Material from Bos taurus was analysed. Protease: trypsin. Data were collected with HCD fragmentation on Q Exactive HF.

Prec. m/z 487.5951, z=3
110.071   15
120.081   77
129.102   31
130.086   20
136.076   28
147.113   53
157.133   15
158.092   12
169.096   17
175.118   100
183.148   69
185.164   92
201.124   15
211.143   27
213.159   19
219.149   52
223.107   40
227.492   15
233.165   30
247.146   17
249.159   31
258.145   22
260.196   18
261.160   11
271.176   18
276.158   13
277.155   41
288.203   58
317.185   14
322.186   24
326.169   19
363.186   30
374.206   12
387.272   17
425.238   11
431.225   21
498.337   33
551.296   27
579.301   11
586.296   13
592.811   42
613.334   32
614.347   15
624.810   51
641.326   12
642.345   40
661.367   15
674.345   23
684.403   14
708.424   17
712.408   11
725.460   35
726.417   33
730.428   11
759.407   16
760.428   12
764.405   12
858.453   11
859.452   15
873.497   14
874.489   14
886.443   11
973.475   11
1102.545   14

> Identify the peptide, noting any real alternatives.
{"LVM[Oxidation]WRPWISEK": 0.99}

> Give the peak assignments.
129.10 [y_1-H2O]; 130.09 [y_1-NH3]; 147.11 [y_1]; 185.16 [a_2]; 213.16 [b_2]; 258.15 [y_2-H2O]; 276.16 [y_2]; 363.19 [y_3]; 551.30 [y_8^2+]; 592.81 [y_9-CH4SO^2+]; 624.81 [y_9^2+]; 642.35 [y_10-CH4SO^2+]; 674.35 [y_10^2+]; 759.41 [y_6]

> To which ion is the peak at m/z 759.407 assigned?
m/z 759.407 = y_6; the last 6 residues (PWISEK), charge 1+.

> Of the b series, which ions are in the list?
b2.